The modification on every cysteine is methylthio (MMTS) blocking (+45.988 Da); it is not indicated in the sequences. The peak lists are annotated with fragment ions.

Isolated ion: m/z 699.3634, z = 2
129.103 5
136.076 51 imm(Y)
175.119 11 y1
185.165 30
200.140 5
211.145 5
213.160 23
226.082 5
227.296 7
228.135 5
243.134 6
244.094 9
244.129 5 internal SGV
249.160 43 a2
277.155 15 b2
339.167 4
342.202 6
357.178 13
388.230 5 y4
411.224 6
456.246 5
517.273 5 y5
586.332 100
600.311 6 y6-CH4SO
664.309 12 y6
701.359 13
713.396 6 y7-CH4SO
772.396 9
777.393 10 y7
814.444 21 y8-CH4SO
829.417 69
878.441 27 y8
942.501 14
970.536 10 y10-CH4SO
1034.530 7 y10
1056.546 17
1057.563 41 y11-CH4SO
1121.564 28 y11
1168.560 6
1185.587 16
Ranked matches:
* YLSGVTIM(ox)EAAAR (90%)
Molecular formula: C60H100N16O20S; Calculated mass: 1396.7021 Da; Matched intensity: 44%; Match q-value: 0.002; Precursor neutral mass: 1396.712 Da; Residues the ladder does not order: Y1-L2, G4-V5

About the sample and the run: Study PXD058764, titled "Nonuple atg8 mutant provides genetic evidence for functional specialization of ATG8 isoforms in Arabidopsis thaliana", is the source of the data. The sample originates from Arabidopsis thaliana. Experimental condition: strain: Col-0; material: seedlings, 7-day-old; extract: streptavidin pull-down of biotinylated proteins, on-bead trypsin digest. Cleavage enzyme: trypsin. These are HCD spectra acquired on Orbitrap Exploris 480.